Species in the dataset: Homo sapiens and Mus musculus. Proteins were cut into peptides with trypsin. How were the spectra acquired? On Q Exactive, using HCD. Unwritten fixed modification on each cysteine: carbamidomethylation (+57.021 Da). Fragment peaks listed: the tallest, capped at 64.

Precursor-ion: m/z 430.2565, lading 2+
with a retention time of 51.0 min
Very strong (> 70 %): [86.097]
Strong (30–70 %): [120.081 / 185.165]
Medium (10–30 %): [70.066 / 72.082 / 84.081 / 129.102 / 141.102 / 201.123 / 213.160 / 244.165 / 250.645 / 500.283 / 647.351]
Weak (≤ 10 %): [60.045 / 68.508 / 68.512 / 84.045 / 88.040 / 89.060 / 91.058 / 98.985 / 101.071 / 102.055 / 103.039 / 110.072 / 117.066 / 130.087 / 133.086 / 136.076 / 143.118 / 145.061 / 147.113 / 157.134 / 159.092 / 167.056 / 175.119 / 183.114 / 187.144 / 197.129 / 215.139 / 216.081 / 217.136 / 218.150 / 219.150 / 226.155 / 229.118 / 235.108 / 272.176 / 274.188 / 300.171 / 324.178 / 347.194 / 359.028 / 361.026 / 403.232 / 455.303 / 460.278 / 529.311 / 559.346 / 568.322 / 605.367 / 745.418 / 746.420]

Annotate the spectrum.
- 70.066: immonium P
- 72.082: immonium V
- 84.045: immonium E-H2O
- 86.097: immonium L/I
- 102.055: immonium E
- 120.081: immonium F
- 175.119: y1
- 185.165: a2
- 201.123: int(EV-CO)
- 213.160: b2
- 229.118: int(EV)
- 250.645: y4^2
- 274.188: y2
- 324.178: y5^2
- 403.232: y3
- 500.283: y4
- 647.351: y5
- 746.420: y6

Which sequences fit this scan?
LVFPEVR, probability 0.99

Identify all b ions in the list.
b2.

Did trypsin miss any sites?
None present.

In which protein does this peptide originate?
Protein sidekick-1 (SDK1, Q7Z5N4, Homo sapiens), residues 1384 to 1390 (shared; other genes: 1).